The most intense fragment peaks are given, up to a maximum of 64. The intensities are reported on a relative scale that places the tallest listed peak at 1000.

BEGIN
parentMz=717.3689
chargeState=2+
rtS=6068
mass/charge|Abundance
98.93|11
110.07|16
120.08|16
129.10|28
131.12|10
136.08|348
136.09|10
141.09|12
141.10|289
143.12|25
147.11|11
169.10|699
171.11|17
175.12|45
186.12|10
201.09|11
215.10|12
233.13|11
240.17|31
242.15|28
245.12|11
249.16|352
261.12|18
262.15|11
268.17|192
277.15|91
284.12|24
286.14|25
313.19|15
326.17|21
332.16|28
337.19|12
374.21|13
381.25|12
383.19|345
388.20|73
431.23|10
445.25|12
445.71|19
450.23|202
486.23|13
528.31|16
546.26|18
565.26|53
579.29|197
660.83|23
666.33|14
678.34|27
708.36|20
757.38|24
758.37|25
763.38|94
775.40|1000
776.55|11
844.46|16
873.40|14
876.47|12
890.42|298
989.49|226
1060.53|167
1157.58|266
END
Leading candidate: IYPAVDPLDSTSR (prob. 99%)
Intensity explained: 92%
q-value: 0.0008
Precursor neutral mass: 1432.723 Da
Peak labels: 175.12 [y1 +R]; 262.15 [y2 +S]; 450.23 [y4 +ST]; 565.26 [y5 +D]; 678.34 [y6 +L]; 775.40 [y7 +P]; 388.20 [y7²⁺]; 890.42 [y8 +D]; 445.71 [y8²⁺]; 989.49 [y9 +V]; 1060.53 [y10 +A]; 1157.58 [y11 +P]; 579.29 [y11²⁺]; 660.83 [y12²⁺ +Y]; 277.15 [b2 +IY]; 374.21 [b3 +P]; 445.25 [b4 +A]; 245.12 [y2-NH3]; 757.38 [y7-H2O]; 758.37 [y7-NH3]; 873.40 [y8-NH3]; 249.16 [a2]; 708.36 [parent-H2O²⁺]; 141.10 [int(PA-CO)]; 143.12 [int(AV-CO)]; 169.10 [int(PA)]; 171.11 [int(AV)]; 215.10 [int(VD)]; 233.13 [int(YP-CO)]; 261.12 [int(YP)]; 268.17 [int(PAV)]; 286.14 [int(AVD)]; 326.17 [int(DPL)]; 332.16 [int(YPA)]; 383.19 [int(PAVD)]; 431.23 [int(YPAV)]; 136.08 [imm. Y]

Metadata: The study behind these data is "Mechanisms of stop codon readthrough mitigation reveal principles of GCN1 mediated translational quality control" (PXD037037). Organisms in this study: Caenorhabditis elegans and Homo sapiens. The enzyme used for digestion was trypsin. Acquired on Q Exactive HF with HCD.